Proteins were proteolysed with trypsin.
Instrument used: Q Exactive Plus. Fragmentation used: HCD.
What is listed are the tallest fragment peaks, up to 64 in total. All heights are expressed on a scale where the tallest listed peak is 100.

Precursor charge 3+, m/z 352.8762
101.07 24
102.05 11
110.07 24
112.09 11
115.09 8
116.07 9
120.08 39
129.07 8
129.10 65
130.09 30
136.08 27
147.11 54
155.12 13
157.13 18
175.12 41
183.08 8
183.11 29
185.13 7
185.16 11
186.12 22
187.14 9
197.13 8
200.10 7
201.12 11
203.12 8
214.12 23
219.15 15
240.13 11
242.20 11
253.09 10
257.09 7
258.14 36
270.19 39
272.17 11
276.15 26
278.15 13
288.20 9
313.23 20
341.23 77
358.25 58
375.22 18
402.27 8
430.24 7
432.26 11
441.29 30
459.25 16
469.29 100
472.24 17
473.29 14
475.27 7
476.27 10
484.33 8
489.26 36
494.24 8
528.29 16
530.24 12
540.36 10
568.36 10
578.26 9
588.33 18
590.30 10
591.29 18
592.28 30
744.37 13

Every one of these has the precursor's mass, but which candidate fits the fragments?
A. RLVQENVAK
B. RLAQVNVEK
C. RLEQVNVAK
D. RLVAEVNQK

B fits best. A count of matched b and y ions gives 2 for A, 9 for B, 2 for C and 2 for D.

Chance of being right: 99%
Explained peaks:
- 469.29: b4
- 341.23: b3
- 129.10: y1-H2O
- 147.11: y1
- 270.19: b2
- 258.14: y2-H2O
- 489.26: y4
- 130.09: y1-NH3
- 441.29: a4
- 276.15: y2
- 101.07: immonium Q
- 313.23: a3
- 375.22: y3
- 588.33: y5
- 472.24: y4-NH3
- 102.05: immonium E
- 112.09: immonium R-NH3
- 242.20: a2
- 540.36: a5
- 568.36: b5